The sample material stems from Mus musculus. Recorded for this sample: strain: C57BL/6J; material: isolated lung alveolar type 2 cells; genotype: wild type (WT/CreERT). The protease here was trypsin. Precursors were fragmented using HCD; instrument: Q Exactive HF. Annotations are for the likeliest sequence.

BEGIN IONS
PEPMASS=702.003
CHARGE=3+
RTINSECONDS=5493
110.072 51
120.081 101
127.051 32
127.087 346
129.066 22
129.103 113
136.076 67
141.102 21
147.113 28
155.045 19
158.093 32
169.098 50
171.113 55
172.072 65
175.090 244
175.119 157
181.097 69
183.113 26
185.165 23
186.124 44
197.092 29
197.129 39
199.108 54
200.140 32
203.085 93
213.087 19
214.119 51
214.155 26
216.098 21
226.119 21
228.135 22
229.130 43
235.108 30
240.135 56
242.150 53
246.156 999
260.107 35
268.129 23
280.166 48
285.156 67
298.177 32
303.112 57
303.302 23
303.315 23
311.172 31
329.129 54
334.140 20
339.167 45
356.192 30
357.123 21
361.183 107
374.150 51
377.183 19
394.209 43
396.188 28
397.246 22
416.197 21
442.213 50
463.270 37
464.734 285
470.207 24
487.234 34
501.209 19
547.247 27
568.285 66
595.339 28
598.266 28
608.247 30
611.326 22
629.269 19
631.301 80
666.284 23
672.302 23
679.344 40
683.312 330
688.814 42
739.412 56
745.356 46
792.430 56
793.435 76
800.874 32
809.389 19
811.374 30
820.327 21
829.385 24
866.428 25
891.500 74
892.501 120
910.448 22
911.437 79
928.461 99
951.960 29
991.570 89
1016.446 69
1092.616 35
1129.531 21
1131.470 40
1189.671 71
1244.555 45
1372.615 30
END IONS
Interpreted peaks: 175.12 y1 +R, 246.16 y2 +A, 361.18 y3 +D, 181.10 y3++, 547.25 y5 +AD, 928.46 y8 +PQR, 464.73 y8++, 631.30 y11++ +FAD, 688.81 y12++ +D, 745.36 y13++ +I, 809.39 y14++ +Q, 203.09 b2 +AM, 260.11 b3 +G, 374.15 b4 +N, 487.23 b5 +L, 158.09 y1-NH3, 229.13 y2-NH3, 910.45 y8-H2O, 911.44 y8-NH3, 800.87 y14-NH3++, 357.12 b4-NH3, 470.21 b5-NH3, 598.27 b6-NH3, 175.09 a2, 172.07 int. GN, 200.14 int. NL-CO, 213.09 int. DP, 214.16 int. LQ-CO, 226.12 int. PQ, 228.14 int. NL, 242.15 int. LQ, 285.16 int. GNL, 303.11 int. MGN, 334.14 int. DFA, 356.19 int. NLQ, 416.20 int. MGNL, 568.29 int. PQRAD, 683.31 int. PQRADD, 120.08 immonium F
Candidates:
1. AMGNLQIDFADPQRADDAR (99%)
Modified residues: none
Monoisotopic mass: 2102.9804 Da
Explained intensity: 56%
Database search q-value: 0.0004
Protein: Guanine nucleotide-binding protein G(i) subunit alpha-2 (Gnai2, P08752)
Position in protein: 87-105
Protein's organism: Mus musculus
Precursor neutral mass: 2102.987 Da
Order not fixed by the main ion series: A1-M2, F9-D11, P12-R14, A15-D16